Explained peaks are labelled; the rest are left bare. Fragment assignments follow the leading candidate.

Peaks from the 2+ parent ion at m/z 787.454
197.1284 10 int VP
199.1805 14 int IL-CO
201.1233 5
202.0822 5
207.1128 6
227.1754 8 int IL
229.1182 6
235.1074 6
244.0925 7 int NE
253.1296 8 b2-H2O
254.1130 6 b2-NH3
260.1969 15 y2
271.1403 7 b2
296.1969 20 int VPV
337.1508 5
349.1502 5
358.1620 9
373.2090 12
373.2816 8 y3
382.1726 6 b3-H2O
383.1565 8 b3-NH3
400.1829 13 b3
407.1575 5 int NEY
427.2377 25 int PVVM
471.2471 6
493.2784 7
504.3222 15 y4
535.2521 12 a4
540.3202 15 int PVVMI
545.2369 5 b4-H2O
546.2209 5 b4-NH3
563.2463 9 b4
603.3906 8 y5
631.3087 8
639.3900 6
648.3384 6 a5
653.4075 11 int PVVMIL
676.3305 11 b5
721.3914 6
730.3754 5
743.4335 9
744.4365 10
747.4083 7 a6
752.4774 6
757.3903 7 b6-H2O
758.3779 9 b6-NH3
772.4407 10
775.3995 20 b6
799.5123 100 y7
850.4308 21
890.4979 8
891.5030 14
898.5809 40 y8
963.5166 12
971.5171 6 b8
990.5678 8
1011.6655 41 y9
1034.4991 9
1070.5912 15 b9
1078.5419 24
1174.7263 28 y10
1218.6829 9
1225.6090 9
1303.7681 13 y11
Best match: [Formyl]-KNEYLVPVVMILK
Confidence: strong, 90%
Chemical formula: C74H124N16O19S
Calculated mass: 1572.8949 Da
Matched intensity: 69%
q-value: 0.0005
Protein: DNA-directed RNA polymerase I subunit RPA135 (RPA135, P22138)
Precursor neutral mass: 1572.893 Da
Stretches of unproven order: K1-N2, P7-V8, L12-K13

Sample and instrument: Sample source (organism): Saccharomyces cerevisiae. Sample conditions: material: affinity pull-down eluate. Digested with trypsin. Mass spectrometer used: Orbitrap Fusion Lumos. These are deconvoluted peaks, so an ion of higher charge, the precursor included, can appear at its 1+ m/z.